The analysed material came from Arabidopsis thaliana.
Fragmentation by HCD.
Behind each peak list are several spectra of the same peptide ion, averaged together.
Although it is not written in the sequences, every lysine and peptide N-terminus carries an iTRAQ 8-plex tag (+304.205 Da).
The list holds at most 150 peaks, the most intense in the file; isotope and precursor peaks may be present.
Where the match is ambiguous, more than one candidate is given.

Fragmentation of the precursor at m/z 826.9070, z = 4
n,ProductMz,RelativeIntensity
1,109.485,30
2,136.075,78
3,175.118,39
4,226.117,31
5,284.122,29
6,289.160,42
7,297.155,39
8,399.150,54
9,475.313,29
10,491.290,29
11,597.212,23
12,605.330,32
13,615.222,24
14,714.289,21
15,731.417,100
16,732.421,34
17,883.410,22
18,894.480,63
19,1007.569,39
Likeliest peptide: WNYDGSSTGQAPGEDSEVILYPQAIFR
Confidence: 90%
Modified residues: only the fixed ones | Formula: C141[13C]7H218N37[15N]O48 | Calculated mass: 3303.5991 Da | Matched intensity: 78% | Cleavages seen: 6 of 26 | Taxon: Arabidopsis thaliana | Residues the ladder does not order: Y3-I19, P22-F26
Ion assignments: {"136.075": "imm Y", "175.118": "y1", "226.117": "PQ internal", "284.122": "PGE internal", "297.155": "QAP internal", "399.150": "PGED internal", "491.290": "b1", "605.330": "b2", "615.222": "PGEDSE internal", "731.417": "y6", "732.421": "y6+i", "894.480": "y7", "1007.569": "y8"}